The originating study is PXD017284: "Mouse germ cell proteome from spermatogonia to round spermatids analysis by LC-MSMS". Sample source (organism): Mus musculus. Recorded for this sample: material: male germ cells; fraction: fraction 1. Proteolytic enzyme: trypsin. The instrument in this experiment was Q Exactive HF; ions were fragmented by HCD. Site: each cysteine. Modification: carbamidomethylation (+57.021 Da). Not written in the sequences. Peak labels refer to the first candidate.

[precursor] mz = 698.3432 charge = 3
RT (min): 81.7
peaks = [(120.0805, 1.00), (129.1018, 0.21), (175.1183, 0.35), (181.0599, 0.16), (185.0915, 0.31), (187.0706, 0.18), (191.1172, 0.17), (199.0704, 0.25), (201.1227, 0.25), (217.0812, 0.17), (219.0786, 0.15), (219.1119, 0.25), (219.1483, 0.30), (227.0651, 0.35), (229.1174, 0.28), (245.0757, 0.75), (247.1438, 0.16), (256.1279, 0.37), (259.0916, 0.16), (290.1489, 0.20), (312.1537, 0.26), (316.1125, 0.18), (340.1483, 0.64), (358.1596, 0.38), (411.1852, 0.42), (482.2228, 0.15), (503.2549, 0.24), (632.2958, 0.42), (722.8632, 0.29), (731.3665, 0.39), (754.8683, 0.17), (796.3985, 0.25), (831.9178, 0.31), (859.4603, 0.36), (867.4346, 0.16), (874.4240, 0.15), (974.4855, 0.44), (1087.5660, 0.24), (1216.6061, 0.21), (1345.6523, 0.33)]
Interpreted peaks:
y1 +R	175.12
y5	632.30
b2 +DE	245.08
b3 +L	358.16
b2-H2O	227.07
b3-H2O	340.15
a2	217.08
Top hit: DELQGILANYTNKDLNDR via the M+1 peak [fairly high]
PTMs: none
Monoisotopic mass: 2091.0233 Da
Stretches of unproven order: D1-E2, Q4-K13, D14-D17